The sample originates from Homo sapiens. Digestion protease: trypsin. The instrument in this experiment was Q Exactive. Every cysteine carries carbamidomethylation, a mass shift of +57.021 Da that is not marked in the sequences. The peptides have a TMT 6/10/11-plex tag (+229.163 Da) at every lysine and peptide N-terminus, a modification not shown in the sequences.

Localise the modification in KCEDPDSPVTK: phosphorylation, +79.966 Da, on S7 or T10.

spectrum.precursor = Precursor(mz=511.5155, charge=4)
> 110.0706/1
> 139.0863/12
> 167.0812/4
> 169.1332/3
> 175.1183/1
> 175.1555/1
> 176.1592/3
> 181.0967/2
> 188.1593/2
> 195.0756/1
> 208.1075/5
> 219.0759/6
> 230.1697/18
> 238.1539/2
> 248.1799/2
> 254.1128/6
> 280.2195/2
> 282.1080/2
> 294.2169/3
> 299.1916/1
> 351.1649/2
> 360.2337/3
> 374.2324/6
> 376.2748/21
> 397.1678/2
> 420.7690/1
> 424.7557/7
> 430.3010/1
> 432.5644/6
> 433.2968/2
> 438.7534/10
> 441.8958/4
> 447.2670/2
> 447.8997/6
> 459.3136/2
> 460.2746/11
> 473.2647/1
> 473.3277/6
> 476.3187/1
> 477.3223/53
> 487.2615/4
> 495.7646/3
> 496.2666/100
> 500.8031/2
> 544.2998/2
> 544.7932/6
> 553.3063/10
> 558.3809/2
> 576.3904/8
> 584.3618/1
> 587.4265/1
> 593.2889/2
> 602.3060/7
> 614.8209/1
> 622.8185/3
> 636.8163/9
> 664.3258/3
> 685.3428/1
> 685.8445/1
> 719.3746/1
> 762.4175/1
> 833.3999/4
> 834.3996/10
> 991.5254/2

The modification is on S7: KCEDPDS(ph)PVTK. Evidence: y2 at 477.3223 and y3 at 576.3904. Fits S7. Does not fit T10.

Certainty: 0.99
Peaks accounted for: 230.1697 -> tag ion; 294.2169 -> b1(2+); 374.2324 -> b2(2+); 376.2748 -> y1; 438.7534 -> b3(2+); 459.3136 -> y2-H2O; 477.3223 -> y2; 487.2615 -> b4-H2O(2+); 496.2666 -> b4(2+); 544.7932 -> b5(2+); 558.3809 -> y3-H2O; 576.3904 -> y3; 587.4265 -> b1; 602.3060 -> b6(2+); 636.8163 -> b7-H3PO4(2+); 685.3428 -> b8-H3PO4(2+); 685.8445 -> b8-H3PO4(2+) M+1; 991.5254 -> b4